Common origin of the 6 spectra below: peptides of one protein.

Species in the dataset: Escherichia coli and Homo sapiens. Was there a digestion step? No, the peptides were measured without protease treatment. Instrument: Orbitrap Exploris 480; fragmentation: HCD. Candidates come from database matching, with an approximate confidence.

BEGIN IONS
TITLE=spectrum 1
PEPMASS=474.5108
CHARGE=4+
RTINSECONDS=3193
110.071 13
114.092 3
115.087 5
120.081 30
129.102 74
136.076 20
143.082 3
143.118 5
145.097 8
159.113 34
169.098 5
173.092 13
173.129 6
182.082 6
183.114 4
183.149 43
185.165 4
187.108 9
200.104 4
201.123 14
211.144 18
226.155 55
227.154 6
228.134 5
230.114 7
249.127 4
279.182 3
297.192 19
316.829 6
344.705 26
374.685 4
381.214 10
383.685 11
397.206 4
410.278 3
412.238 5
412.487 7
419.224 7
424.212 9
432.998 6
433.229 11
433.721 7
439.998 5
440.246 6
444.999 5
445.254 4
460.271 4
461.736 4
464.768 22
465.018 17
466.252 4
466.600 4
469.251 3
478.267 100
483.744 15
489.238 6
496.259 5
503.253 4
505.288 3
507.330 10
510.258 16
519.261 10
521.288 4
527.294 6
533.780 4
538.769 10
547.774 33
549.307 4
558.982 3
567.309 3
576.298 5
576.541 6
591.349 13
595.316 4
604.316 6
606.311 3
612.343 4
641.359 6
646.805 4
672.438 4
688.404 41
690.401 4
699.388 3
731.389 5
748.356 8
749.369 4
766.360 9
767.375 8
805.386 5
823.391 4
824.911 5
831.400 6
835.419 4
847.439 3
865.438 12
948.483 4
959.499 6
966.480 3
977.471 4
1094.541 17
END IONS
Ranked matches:
1) KMHGGGPTVTAGLPLPKAY	0.99
Fragment annotation: 110.071 [imm H], 136.076 [imm Y], 182.082 [y1+], 230.114 [int(TAG)], 297.192 [int(PKA)], 344.705 [y6++], 374.685 [b8-H2O++], 381.214 [y3+], 383.685 [b8++], 397.206 [b3+], 410.278 [int(LPKA)], 424.212 [b9-H2O++], 478.267 [y4+], 483.744 [b10++], 507.330 [int(PLPKA)], 510.258 [b11-H2O++], 519.261 [b11++], 538.769 [b12-H2O++], 547.774 [b12++], 591.349 [y5+], 595.316 [b13-H2O++], 604.316 [b13++], 688.404 [y6+], 748.356 [b8-H2O+], 766.360 [b8+], 865.438 [b9+], 948.483 [b10-H2O+], 966.480 [b10+], 1094.541 [b12+]

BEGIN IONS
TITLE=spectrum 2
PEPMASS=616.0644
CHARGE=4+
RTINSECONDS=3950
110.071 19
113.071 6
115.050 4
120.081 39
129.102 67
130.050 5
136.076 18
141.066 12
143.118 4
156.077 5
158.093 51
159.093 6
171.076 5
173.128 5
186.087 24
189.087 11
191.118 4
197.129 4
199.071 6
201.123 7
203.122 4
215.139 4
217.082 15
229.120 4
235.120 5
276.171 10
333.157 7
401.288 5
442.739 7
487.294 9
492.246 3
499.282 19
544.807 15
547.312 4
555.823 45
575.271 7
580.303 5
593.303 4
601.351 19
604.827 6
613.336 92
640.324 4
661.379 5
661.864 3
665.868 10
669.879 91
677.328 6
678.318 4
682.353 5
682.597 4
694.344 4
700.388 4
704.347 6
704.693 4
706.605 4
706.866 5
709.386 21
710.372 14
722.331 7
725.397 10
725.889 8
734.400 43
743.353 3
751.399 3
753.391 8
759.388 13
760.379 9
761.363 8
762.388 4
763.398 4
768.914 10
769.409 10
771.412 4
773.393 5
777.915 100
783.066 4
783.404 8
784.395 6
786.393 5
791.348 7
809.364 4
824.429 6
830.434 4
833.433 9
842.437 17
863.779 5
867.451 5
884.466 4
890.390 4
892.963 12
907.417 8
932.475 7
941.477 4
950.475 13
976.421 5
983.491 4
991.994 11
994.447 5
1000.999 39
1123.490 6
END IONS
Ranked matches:
1) NAFKTDTESELDLISRLSREH	0.99
Fragment annotation: 110.071 [imm H], 120.081 [imm F], 156.077 [y1+], 158.093 [a2+], 173.128 [int(IS-CO)], 186.087 [b2+], 189.087 [int(TD-CO)], 199.071 [int(TD-H2O)], 201.123 [int(IS)], 217.082 [int(TD)], 229.120 [int(LD)], 276.171 [int(FK)], 333.157 [b3+], 442.739 [y7++], 492.246 [int(FKTD)], 499.282 [y8++], 547.312 [y9-NH3++], 555.823 [y9++], 604.827 [y10-NH3++], 613.336 [y10++], 669.879 [y11++], 677.328 [b6+], 710.372 [y18+++], 725.397 [y12-H2O++], 725.889 [y12-NH3++], 734.400 [y12++], 759.388 [y19+++], 768.914 [y13-H2O++], 769.409 [y13-NH3++], 777.915 [y13++], 783.066 [y20+++], 783.404 [y20+++ isotope], 833.433 [y14-H2O++], 842.437 [y14++], 867.451 [y7-NH3+], 884.466 [y7+], 890.390 [b8-NH3+], 892.963 [y15++], 907.417 [b8+], 941.477 [y16-H2O++], 950.475 [y16++], 991.994 [y17-H2O++], 994.447 [b9+], 1000.999 [y17++], 1123.490 [b10+]

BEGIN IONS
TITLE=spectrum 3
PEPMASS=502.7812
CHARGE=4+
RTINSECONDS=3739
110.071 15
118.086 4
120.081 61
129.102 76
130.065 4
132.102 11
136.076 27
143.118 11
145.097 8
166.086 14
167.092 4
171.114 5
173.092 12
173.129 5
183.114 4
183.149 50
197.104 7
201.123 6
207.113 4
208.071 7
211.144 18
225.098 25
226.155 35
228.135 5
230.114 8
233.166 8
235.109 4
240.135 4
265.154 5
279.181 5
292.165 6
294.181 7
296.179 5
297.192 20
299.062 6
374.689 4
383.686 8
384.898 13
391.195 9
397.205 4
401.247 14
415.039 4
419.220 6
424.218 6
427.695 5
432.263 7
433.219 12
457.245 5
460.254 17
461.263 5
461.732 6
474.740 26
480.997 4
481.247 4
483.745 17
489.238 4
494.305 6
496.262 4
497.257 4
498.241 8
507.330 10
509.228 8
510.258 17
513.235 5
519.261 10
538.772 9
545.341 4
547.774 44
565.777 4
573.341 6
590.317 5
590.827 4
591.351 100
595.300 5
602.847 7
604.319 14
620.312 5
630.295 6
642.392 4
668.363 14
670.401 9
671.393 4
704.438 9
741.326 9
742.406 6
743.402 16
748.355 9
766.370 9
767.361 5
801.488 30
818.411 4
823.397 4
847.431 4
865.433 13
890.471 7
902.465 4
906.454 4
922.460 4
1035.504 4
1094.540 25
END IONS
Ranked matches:
1) KMHGGGPTVTAGLPLPKAYI	0.99
Fragment annotation: 110.071 [imm H], 132.102 [y1+], 136.076 [imm Y], 230.114 [int(TAG)], 296.179 [y5++], 297.192 [int(PKA)], 383.686 [b8++], 397.205 [b3+], 401.247 [y7++], 424.218 [b9-H2O++], 433.219 [b9++], 460.254 [int(PKAY)], 474.740 [b10-H2O++], 483.745 [b10++], 494.305 [y4+], 507.330 [int(PLPKA)], 510.258 [b11-H2O++], 519.261 [b11++], 538.772 [b12-H2O++], 547.774 [b12++], 591.351 [y5+], 604.319 [b13++], 704.438 [y6+], 748.355 [b8-H2O+], 766.370 [b8+], 801.488 [y7+], 847.431 [b9-H2O+], 865.433 [b9+], 1094.540 [b12+]

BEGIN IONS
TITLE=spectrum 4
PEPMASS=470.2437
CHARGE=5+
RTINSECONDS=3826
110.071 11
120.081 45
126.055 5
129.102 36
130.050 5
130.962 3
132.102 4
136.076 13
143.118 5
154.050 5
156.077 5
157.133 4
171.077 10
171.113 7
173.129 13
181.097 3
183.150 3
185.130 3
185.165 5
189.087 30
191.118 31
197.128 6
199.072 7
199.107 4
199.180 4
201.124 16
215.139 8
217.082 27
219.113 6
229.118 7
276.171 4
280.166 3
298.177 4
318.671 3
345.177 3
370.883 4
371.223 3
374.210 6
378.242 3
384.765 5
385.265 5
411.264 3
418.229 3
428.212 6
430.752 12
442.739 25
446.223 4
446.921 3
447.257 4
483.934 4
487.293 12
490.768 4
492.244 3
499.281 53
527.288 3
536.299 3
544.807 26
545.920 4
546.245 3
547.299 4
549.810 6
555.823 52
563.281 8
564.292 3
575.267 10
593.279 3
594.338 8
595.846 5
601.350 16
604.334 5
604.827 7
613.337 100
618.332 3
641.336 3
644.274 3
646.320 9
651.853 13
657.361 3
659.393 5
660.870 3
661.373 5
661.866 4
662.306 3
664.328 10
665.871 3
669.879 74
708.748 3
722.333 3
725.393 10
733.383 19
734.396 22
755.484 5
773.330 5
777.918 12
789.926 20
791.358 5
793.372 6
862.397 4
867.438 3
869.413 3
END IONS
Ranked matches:
1) AFKTDTESELDLISRLSREH	0.99
Fragment annotation: 110.071 [imm H], 120.081 [imm F], 156.077 [y1+], 173.129 [int(IS-CO)], 189.087 [int(TD-CO)], 191.118 [a2+], 199.072 [int(TD-H2O)], 201.124 [int(IS)], 217.082 [int(TD)], 219.113 [b2+], 229.118 [int(LD)], 276.171 [int(FK)], 345.177 [int(KTD)], 370.883 [y9+++], 442.739 [y7++], 446.223 [int(KTDT)], 446.921 [y11+++], 447.257 [y11+++ isotope], 490.768 [y8-NH3++], 492.244 [int(FKTD)], 499.281 [y8++], 555.823 [y9++], 563.281 [b5+], 604.334 [y10-H2O++], 604.827 [y10-NH3++], 613.337 [y10++], 641.336 [y5+], 646.320 [b6-H2O+], 660.870 [y11-H2O++], 661.373 [y11-H2O++ isotope], 664.328 [b6+], 669.879 [y11++], 725.393 [y12-H2O++], 734.396 [y12++], 777.918 [y13++], 793.372 [b7+], 862.397 [b8-H2O+], 867.438 [y7-NH3+]

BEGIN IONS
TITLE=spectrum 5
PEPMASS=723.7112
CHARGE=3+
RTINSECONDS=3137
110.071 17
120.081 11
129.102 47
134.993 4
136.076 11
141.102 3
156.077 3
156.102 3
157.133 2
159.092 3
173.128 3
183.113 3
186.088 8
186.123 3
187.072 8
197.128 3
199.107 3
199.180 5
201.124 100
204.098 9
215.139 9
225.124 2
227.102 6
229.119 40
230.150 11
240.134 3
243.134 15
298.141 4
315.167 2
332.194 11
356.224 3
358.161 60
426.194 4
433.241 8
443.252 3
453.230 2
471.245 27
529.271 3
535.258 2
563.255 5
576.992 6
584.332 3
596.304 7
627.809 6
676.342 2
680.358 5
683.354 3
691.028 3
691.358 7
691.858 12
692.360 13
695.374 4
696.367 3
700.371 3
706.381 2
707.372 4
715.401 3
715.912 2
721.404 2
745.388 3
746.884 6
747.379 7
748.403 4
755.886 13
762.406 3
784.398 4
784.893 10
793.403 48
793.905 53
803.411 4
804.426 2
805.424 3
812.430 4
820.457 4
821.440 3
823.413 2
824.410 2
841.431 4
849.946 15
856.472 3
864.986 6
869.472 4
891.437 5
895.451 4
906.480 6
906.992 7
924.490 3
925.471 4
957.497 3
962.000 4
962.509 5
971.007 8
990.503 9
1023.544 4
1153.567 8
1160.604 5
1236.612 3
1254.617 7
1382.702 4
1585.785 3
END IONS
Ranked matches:
1) DIELLPEAQHKAEVYTKQG	0.99
Fragment annotation: 110.071 [imm H], 136.076 [imm Y], 186.088 [y2-H2O+], 187.072 [y2-NH3+], 199.107 [int(PE-CO)], 201.124 [a2+], 204.098 [y2+], 215.139 [int(IE-CO)], 225.124 [int(IE-H2O)], 227.102 [int(PE)], 229.119 [b2+], 230.150 [int(TK)], 243.134 [int(IE)], 298.141 [int(PEA)], 315.167 [y3-NH3+], 332.194 [y3+], 358.161 [b3+], 433.241 [y4+], 443.252 [a4+], 453.230 [b4-H2O+], 471.245 [b4+], 563.255 [int(PEAQH)], 584.332 [b5+], 596.304 [y5+], 680.358 [y12++], 691.358 [int(PEAQHK)], 695.374 [y6+], 784.398 [y14-H2O++], 784.893 [y14-NH3++], 793.403 [y14++], 793.905 [y14++ isotope], 824.410 [y7+], 841.431 [y15-NH3++], 849.946 [y15++], 895.451 [y8+], 906.480 [y16++], 962.000 [y17-H2O++], 962.509 [y17-H2O++ isotope], 971.007 [y17++], 1023.544 [y9+], 1160.604 [y10+], 1585.785 [y14+]

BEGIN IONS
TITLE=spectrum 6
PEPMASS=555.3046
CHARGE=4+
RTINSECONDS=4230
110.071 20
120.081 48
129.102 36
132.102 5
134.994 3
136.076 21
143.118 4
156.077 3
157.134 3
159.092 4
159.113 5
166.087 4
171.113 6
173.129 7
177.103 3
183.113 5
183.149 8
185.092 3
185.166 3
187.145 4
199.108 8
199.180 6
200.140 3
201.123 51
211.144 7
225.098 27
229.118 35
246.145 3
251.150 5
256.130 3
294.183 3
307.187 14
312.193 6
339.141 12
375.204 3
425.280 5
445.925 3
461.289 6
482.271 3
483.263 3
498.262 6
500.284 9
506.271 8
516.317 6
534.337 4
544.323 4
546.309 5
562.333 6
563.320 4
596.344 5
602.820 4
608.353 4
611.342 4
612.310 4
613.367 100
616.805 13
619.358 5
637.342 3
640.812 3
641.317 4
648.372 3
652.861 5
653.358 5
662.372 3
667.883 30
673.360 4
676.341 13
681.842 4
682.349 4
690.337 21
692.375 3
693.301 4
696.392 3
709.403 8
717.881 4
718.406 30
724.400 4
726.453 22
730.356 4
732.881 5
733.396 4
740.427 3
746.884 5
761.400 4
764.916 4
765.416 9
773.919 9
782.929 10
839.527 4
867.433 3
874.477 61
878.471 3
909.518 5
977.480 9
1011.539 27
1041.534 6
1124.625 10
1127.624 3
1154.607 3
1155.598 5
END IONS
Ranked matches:
1) SHNPEQKGVPTGFILPIRDI	0.99
Fragment annotation: 110.071 [imm H], 120.081 [imm F], 132.102 [y1+], 225.098 [b2+], 229.118 [y2-H2O+], 256.130 [int(PTG)], 307.187 [y5++], 339.141 [b3+], 482.271 [int(PIRD)], 498.262 [b14+++], 516.317 [y4+], 596.344 [y5-NH3+], 613.367 [y5+], 616.805 [b12++], 690.337 [b13++], 693.301 [b6+], 726.453 [y6+], 746.884 [b14++], 839.527 [y7+], 977.480 [b9+]

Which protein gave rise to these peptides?
C-1-tetrahydrofolate synthase, cytoplasmic (MTHFD1, P11586, Homo sapiens).

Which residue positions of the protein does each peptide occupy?
KMHGGGPTVTAGLPLPKAY (705-723), KMHGGGPTVTAGLPLPKAYI (705-724), NAFKTDTESELDLISRLSREH (757-777), AFKTDTESELDLISRLSREH (758-777), DIELLPEAQHKAEVYTKQG (838-856), SHNPEQKGVPTGFILPIRDI (872-891).

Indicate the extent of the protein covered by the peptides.
Coverage by residue: 80 of 935 (9%).